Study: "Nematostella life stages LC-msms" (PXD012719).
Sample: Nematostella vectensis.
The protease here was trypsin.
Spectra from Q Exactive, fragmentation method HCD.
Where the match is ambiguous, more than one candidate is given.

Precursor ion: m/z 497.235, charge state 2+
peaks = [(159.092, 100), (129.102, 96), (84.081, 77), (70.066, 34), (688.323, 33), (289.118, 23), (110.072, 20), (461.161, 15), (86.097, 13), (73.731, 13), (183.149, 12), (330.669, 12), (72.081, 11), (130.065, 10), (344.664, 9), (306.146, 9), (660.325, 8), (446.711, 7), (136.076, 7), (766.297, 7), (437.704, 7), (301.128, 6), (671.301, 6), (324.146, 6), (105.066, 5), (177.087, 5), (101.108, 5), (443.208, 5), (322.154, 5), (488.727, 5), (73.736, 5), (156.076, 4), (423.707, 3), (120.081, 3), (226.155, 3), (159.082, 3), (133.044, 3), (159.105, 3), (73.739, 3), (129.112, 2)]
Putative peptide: KVC(+57.02)YHWT
Probability: 90%
Next best: none found
Molecular formula: C46H64N12O11S | Theoretical neutral mass: 992.4538 Da | Explained intensity: 54% | Bond coverage: 4 of 6 | Neutral mass: 992.455 Da
Annotation:
* 306.146 = y2+
* 443.208 = y3+
* 766.297 = y5+
* 688.323 = b5+
* 344.664 = b5++
* 437.704 = b6++
* 671.301 = b5-NH3+
* 101.108 = a1+
* 660.325 = a5+
* 488.727 = prec-NH3++
* 461.161 = internal C(+57.02)YH
* 72.081 = immonium V
* 84.081 = immonium K-NH3
* 110.072 = immonium H
* 133.044 = immonium C(cam)
* 136.076 = immonium Y
* 159.092 = immonium W